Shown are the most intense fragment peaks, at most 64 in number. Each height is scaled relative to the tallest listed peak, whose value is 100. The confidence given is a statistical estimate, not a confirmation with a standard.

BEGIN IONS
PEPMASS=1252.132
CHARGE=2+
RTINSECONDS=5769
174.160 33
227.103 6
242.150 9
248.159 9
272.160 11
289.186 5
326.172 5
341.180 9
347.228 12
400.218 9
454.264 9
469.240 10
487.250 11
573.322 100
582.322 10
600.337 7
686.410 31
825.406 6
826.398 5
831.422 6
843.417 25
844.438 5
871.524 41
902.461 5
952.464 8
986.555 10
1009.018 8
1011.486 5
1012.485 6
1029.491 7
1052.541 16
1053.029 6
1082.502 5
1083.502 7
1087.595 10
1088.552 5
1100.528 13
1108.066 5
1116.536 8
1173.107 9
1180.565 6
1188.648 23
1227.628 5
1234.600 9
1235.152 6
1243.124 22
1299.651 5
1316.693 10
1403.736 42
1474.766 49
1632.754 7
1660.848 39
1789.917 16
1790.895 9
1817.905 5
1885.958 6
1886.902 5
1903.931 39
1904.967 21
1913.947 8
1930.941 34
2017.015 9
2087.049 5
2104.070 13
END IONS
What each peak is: 227.103: internal-PE, 242.150: internal-LQ, 248.159: y2, 272.160: b3, 326.172: internal-PEV, 347.228: y3, 400.218: b4, 469.240: b5-H2O, 487.250: b5, 573.322: y5, 582.322: b6-H2O, 600.337: b6, 686.410: y6, 825.406: b8-H2O, 826.398: b8-NH3, 843.417: b8, 871.524: y8, 952.464: y17++, 986.555: y9, 1009.018: y18++, 1011.486: b9-H2O, 1012.485: b9-NH3, 1029.491: b9, 1052.541: y19++, 1083.502: b10-NH3, 1087.595: y10, 1100.528: b10, 1108.066: y20-NH3++, 1173.107: y21++, 1188.648: y11, 1243.124: parent-H2O++, 1316.693: y12, 1403.736: y13, 1474.766: y14, 1632.754: b15, 1660.848: y15, 1789.917: y16, 1885.958: y17-H2O, 1886.902: y17-NH3, 1903.931: y17, 1913.947: b18-NH3, 1930.941: b18, 2017.015: y18, 2087.049: y19-NH3, 2104.070: y19
Putative IDs:
1. SALQSINEWASQTTDGKLPEVTK, probability 0.99
Share of listed intensity explained: 82% | Backbone bonds with an ion: 18 of 22 | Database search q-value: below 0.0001 | Neutral mass: 2502.249 Da

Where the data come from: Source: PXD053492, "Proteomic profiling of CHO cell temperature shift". The specimen is from Cricetulus griseus. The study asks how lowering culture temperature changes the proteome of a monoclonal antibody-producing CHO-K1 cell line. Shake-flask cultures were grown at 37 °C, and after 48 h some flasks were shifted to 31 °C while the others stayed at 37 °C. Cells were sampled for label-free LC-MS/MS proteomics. Recorded for this sample: strain: CHO-K1 (monoclonal antibody producing); material: cells; medium: SFM-II; treatment: temperature shift to 31 °C. Enzyme used for proteolysis: trypsin. The instrument in this experiment was Orbitrap Eclipse; ions were fragmented by HCD.